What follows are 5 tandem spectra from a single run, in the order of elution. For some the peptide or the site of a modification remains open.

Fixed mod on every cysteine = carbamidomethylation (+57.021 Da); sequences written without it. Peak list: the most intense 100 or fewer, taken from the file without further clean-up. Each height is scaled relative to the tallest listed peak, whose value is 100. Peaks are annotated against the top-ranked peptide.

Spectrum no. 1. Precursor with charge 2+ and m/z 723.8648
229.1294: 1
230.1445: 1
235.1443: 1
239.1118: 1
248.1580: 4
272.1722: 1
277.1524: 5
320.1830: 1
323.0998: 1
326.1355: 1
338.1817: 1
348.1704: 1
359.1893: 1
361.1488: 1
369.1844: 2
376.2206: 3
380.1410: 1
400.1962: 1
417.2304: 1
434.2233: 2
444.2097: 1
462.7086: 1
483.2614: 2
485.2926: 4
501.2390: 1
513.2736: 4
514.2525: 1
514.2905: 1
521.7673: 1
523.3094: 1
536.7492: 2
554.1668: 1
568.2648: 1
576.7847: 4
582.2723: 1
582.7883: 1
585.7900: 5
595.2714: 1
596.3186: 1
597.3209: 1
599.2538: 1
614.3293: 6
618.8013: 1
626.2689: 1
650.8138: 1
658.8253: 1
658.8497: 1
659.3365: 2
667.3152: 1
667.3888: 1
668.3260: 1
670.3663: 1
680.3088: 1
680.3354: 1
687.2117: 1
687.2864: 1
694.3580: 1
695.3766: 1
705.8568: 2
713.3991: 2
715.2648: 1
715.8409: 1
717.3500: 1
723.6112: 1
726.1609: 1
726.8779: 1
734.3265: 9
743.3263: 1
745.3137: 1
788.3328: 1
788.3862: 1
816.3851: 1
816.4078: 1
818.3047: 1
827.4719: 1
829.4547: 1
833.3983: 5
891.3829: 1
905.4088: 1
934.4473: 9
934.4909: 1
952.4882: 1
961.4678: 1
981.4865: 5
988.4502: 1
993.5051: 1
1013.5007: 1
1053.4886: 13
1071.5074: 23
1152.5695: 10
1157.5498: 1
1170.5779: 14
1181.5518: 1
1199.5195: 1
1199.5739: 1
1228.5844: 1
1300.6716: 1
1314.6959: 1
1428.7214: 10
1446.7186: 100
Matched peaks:
y2+ 248.1580
y4+ 434.2233
y7+ 734.3265
y8+ 833.3983
y9+ 934.4473
y10+ 1071.5074
y11+ 1170.5779
y11++ 585.7900
y12++ 667.3152
b2+ 277.1524
b3+ 376.2206
b4+ 513.2736
b5+ 614.3293
b6+ 713.3991
b9+ 1013.5007
b11+ 1199.5739
b12++ 650.8138
y3-H2O+ 359.1893
y8-NH3+ 816.3851
y11-H2O+ 1152.5695
y11-H2O++ 576.7847
b5-H2O+ 596.3186
b6-H2O+ 695.3766
b10-NH3+ 1053.4886
b11-H2O+ 1181.5518
precursor+ 1446.7186
internal HT 239.1118
internal VHT 338.1817
internal YVH 400.1962
internal TVNE 444.2097
b5-H2O+ 13C 597.3209
Proposed peptide: LYVHTVNEGGETK
Estimated probability: 99%
Also possible: nothing close

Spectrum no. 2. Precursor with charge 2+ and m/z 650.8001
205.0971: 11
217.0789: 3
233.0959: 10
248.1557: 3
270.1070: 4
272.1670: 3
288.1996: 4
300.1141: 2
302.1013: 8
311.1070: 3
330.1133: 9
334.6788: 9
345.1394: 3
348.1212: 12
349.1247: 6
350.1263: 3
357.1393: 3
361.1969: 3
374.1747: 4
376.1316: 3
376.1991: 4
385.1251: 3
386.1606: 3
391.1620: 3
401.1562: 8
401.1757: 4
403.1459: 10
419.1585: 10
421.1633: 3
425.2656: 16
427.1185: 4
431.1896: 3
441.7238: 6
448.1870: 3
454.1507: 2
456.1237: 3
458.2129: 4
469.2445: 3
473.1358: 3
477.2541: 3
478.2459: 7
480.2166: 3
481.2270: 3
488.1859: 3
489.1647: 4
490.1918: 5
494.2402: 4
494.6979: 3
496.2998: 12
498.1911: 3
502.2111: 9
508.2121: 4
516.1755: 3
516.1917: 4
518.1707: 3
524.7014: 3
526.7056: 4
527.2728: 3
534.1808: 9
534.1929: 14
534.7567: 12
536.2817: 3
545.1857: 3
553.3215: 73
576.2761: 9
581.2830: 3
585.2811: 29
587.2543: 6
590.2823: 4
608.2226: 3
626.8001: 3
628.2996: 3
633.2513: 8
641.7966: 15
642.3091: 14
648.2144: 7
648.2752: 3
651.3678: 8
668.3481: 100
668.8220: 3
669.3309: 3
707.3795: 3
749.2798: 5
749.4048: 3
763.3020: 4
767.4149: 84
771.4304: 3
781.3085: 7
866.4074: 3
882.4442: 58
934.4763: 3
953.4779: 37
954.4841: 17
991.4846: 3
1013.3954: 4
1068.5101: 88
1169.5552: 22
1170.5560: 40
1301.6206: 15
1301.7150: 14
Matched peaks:
y2+ 288.1996
y3+ 425.2656
y4+ 496.2998
y5+ 553.3215
y6+ 668.3481
y6++ 334.6788
y7+ 767.4149
y8+ 882.4442
y8++ 441.7238
y9+ 953.4779
y10+ 1068.5101
y10++ 534.7567
y11+ 1169.5552
y11++ 585.2811
b2+ 233.0959
b3+ 348.1212
b4+ 419.1585
b5+ 534.1808
b6+ 633.2513
b10+ 1013.3954
y7-H2O+ 749.4048
y11-H2O++ 576.2761
b3-H2O+ 330.1133
b5-H2O+ 516.1755
b10-H2O++ 498.1911
a2+ 205.0971
a4+ 391.1620
precursor-H2O++ 641.7966
internal TDAD 403.1459
b3+ 13C 349.1247
b3+ 13C2 350.1263
y9+ 13C 954.4841
Proposed peptide: MTDADVDGAHIR
Estimated probability: 99%
Also possible: nothing close

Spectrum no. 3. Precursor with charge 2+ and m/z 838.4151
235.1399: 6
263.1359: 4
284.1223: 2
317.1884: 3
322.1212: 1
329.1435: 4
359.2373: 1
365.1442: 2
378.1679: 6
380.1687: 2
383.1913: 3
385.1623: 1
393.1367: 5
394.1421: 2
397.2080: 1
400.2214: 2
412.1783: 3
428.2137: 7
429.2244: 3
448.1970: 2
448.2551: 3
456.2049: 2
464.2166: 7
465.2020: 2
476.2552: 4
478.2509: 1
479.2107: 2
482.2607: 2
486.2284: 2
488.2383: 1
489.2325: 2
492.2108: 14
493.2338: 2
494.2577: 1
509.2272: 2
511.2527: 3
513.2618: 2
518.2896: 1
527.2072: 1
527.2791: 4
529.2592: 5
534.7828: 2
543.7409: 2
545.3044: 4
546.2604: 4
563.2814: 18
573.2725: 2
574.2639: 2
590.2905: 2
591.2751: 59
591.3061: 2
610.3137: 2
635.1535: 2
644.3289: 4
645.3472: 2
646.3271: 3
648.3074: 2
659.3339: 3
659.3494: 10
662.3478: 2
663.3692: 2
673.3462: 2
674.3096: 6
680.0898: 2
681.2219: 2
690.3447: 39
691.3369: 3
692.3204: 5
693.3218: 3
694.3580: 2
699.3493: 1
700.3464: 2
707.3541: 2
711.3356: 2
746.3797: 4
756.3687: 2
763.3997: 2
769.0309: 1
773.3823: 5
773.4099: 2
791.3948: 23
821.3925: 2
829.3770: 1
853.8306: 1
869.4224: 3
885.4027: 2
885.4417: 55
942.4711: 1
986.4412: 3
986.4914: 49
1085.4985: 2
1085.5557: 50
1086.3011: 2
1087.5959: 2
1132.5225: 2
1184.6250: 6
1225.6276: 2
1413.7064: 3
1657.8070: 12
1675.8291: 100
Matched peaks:
y3+ 359.2373
y5+ 545.3044
y6+ 659.3494
y8+ 885.4417
y9+ 986.4914
y10+ 1085.5557
y11+ 1184.6250
y14+ 1413.7064
y14++ 707.3541
b2+ 263.1359
b3+ 378.1679
b5+ 492.2108
b6+ 591.2751
b7+ 690.3447
b8+ 791.3948
b6-H2O+ 573.2725
b8-H2O+ 773.3823
a2+ 235.1399
a5+ 464.2166
a6+ 563.2814
a7+ 662.3478
a8+ 763.3997
precursor+ 1675.8291
internal VDGG 329.1435
internal PENGE 527.2072
Proposed peptide: YVDGGVVTPENGEALR
Estimated probability: 99%
Also possible: nothing close

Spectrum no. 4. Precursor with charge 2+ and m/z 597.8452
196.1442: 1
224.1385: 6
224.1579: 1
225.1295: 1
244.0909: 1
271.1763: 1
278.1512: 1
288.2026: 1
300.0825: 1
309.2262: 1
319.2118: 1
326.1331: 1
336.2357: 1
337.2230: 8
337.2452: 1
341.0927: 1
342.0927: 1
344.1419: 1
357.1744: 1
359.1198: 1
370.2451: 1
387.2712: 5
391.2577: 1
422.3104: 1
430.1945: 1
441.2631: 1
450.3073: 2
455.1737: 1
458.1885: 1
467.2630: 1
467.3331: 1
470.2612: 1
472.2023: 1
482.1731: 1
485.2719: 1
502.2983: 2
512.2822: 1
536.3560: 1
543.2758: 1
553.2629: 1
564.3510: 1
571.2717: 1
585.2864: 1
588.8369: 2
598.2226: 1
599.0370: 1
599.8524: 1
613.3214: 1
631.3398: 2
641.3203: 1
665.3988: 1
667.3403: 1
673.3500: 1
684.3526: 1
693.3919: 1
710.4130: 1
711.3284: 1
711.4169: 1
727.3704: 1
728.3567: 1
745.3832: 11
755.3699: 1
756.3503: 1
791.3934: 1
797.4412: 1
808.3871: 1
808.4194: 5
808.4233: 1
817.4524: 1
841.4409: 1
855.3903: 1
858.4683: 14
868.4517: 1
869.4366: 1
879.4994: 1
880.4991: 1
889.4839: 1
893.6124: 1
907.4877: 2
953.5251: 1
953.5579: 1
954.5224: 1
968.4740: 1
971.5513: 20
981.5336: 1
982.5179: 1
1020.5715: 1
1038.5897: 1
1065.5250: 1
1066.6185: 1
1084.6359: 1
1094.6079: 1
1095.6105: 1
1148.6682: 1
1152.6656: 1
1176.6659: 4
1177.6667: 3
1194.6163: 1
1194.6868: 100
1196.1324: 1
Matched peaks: none
Proposed peptide: unassigned

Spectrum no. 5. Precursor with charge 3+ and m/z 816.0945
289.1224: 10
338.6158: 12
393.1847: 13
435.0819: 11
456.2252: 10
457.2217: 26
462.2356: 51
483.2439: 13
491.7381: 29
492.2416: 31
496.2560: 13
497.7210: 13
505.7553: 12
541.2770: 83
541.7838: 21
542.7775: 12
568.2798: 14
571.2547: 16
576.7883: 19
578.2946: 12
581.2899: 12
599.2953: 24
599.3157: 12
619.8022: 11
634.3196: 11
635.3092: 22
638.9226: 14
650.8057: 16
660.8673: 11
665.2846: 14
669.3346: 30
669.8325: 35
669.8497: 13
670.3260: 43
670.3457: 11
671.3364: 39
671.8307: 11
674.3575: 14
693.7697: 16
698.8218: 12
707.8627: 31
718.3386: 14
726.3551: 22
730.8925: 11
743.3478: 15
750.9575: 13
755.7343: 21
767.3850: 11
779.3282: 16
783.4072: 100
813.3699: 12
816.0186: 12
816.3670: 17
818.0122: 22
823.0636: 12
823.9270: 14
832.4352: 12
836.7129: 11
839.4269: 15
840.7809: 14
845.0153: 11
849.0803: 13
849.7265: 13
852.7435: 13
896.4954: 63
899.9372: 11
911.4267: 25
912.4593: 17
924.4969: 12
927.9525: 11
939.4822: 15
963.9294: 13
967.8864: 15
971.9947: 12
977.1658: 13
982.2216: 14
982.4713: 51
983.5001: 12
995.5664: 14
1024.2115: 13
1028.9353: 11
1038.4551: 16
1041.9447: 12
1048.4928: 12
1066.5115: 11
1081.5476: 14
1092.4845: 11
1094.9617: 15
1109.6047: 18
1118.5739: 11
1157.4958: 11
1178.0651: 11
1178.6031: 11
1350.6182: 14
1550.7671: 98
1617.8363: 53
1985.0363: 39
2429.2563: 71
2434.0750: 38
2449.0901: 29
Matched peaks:
y4+ 462.2356
y5+ 599.2953
y6+ 670.3260
y7+ 783.4072
y8+ 896.4954
y9+ 995.5664
y10+ 1109.6047
b9+ 911.4267
b9++ 456.2252
b10+ 982.4713
b10++ 491.7381
b11+ 1081.5476
b11++ 541.2770
b12++ 576.7883
b14++ 669.3346
b15++ 726.3551
b16+ 1550.7671
b17++ 832.4352
b19++ 924.4969
b20+ 1985.0363
b12-NH3++ 568.2798
b16-NH3++ 767.3850
b17-NH3++ 823.9270
b10++ 13C 492.2416
b11++ 13C 541.7838
b14++ 13C 669.8325
Proposed peptide: AGAFHNDVVAVANANVLLAHPQAF
Estimated probability: 90%
Also possible: nothing close

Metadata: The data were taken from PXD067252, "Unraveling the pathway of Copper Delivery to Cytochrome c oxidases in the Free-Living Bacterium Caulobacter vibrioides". The biological material was derived from Caulobacter vibrioides NA1000. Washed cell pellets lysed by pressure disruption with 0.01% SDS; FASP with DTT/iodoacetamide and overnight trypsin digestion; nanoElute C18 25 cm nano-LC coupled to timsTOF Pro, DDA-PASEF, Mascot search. Sample details: strain: NA1000; material: whole cells. Proteolytic enzyme: trypsin. The experiment used timsTOF Pro as its mass spectrometer.